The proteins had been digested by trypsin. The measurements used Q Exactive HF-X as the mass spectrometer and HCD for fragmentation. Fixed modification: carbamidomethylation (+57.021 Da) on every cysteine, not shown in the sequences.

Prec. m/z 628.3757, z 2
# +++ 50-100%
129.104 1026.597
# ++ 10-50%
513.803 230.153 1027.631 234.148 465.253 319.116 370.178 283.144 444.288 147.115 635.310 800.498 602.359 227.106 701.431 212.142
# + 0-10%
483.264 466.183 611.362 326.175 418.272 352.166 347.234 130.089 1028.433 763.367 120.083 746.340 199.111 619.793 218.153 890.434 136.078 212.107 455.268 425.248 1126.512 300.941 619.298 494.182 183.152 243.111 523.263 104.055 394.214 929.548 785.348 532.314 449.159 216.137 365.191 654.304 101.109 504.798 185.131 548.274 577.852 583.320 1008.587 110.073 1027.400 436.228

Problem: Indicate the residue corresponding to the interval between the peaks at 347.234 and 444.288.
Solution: Taking the difference yields 97.054, in agreement with proline (P), residue mass 97.053.

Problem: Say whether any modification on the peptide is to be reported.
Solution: No modification to report.

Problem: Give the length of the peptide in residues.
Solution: Its length is 12 residues.

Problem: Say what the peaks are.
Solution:
147.115 → y(1)
234.148 → y(2)
347.234 → y(3)
444.288 → y(4)
602.359 → y(6)
701.431 → y(7)
800.498 → y(8)
929.548 → y(9)
1026.597 → y(10)
513.803 → y(10)^2
577.852 → y(11)^2
230.153 → b(2)
129.104 → y(1)-H2O
130.089 → y(1)-NH3
216.137 → y(2)-H2O
1008.587 → y(10)-H2O
504.798 → y(10)-H2O^2
212.142 → b(2)-H2O
326.175 → PEV internal
425.248 → PEVV internal
583.320 → PEVVGT internal
101.109 → immonium K

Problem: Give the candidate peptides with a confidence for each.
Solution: TKPEVVGTPISK
Confidence: confident, 99%
Runners-up: none close
Probable second peptide in the scan: KVNQMMSAMSK (2+), giving y(3) 365.191, y(4) 436.228, y(5) 523.263, y(6) 654.304, y(7) 785.348, b(8) 890.434